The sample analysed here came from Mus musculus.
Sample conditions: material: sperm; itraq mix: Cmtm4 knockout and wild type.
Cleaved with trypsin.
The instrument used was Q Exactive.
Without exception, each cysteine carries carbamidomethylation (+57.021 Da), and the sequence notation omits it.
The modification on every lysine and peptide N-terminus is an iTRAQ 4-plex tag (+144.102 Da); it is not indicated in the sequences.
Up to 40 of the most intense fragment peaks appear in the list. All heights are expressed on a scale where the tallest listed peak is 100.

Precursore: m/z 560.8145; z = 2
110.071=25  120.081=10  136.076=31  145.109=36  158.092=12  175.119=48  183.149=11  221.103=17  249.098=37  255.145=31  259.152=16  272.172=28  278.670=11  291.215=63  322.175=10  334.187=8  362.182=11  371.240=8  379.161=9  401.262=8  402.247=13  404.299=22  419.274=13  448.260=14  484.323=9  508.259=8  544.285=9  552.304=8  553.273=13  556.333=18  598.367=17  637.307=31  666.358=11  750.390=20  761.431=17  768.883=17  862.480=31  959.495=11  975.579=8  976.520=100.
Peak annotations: 175.119 -> y1; 272.172 -> y2; 371.240 -> y3; 484.323 -> y4; 598.367 -> y5; 761.431 -> y6; 862.480 -> y7; 259.152 -> b1; 637.307 -> b4; 750.390 -> b5; 158.092 -> y1-NH3; 255.145 -> y2-NH3; 552.304 -> prec-NH3 2+; 379.161 -> internal TYN; 136.076 -> imm(Y); 145.109 -> tag ion
Potential peptides:
- NTYNLVPR	high, 99%
Explained intensity: 43%
Backbone bonds with an ion: 7 of 7
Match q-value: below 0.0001
Source protein: Dihydroxyacetone phosphate acyltransferase (Gnpat, P98192)
Location: 344-351
Protein's organism: Mus musculus
Neutral mass: 1119.614 Da